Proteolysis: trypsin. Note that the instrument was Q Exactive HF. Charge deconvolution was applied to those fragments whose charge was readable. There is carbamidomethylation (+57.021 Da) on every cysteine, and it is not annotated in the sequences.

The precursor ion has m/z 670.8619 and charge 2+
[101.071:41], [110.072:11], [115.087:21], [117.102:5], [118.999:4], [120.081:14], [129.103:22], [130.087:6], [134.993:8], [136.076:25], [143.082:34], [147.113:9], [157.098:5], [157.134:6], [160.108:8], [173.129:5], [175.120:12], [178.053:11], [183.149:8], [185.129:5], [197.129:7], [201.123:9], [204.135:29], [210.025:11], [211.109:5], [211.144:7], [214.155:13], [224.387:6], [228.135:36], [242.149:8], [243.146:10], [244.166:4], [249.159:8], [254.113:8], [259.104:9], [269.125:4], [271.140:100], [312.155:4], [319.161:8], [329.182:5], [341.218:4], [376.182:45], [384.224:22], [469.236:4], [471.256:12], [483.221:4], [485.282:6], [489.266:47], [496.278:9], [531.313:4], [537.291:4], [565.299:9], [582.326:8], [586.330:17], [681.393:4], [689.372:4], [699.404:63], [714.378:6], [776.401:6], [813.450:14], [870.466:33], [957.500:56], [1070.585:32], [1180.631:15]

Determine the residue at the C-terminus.
Residue: lysine (K).

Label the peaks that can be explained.
101.071  immonium Q
115.087  a1
129.103  y1-H2O
130.087  y1-NH3
143.082  b1
147.113  y1
173.129  int(LS-CO)
183.149  int(PI-CO)
201.123  int(LS)
204.135  y2
211.144  int(PI)
214.155  int(QL-CO)
242.149  int(QL)
243.146  a2
254.113  b2-NH3
259.104  int(SGN)
269.125  int(GNP)
271.140  b2
319.161  y3
329.182  int(QLS)
376.182  y4
384.224  b3
471.256  b4
489.266  y5
496.278  int(PILGD)
681.393  y7-H2O
699.404  y7
813.450  y8
870.466  y9
957.500  y10
1070.585  y11
1180.631  y12-H2O

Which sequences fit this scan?
(carb)-VQLSGNPILGDGK - 90%